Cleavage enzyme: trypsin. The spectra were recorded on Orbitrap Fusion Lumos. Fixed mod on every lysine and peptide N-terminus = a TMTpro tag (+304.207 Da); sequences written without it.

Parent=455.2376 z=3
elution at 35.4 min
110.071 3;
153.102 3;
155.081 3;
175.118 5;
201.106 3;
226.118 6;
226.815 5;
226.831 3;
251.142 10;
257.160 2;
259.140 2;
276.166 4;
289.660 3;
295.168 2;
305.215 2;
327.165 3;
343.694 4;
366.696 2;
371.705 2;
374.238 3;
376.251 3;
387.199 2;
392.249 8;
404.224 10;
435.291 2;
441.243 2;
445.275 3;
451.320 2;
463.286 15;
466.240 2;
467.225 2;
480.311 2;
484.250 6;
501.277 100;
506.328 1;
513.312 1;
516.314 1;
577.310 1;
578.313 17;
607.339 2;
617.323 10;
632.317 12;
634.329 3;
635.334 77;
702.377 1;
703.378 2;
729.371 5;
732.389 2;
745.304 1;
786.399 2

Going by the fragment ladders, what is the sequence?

The precursor has m/z 455.2376 and charge 3+, which gives a neutral mass of 1362.691 Da.

y ladder (C-terminus first), start = water + proton (19.018):
y1 175.118: +156.100 = R
y2 276.166: +101.048 = T
y3 404.224: +128.058 = Q
y4 501.277: +97.053 = P
y5 632.317: +131.040 = M
y6 729.371: +97.054 = P
y7 786.399: +57.028 = G
From: last y ion; to: whole peptide (MH+); difference: 577.30 = a gap that may be S + W, after taking off the terminal +304.21 (this step gives no order)

b series | from N-terminus | start H+ (1.007):
b1 392.249: +391.242 = S with the terminal +304.21
b2 463.286: +71.037 = A
b3 578.313: +115.027 = D
b4 635.334: +57.021 = G
b5 732.389: +97.055 = P

With a calculated mass of 1362.689 Da, SADGPMPQTR is the matched peptide.

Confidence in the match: 99%
Assigned peaks:
int. GP	155.081
y1	175.118
int. PQ	226.118
y4 2+	251.142
y2-NH3	259.140
y2	276.166
cleaved tag	305.215
int. PQT	327.165
y3-NH3	387.199
b1	392.249
y3	404.224
a2	435.291
b2-H2O	445.275
b2	463.286
y4-NH3	484.250
y4	501.277
b3	578.313
a4	607.339
b4-H2O	617.323
y5	632.317
b4	635.334
y6	729.371
b5	732.389
y7	786.399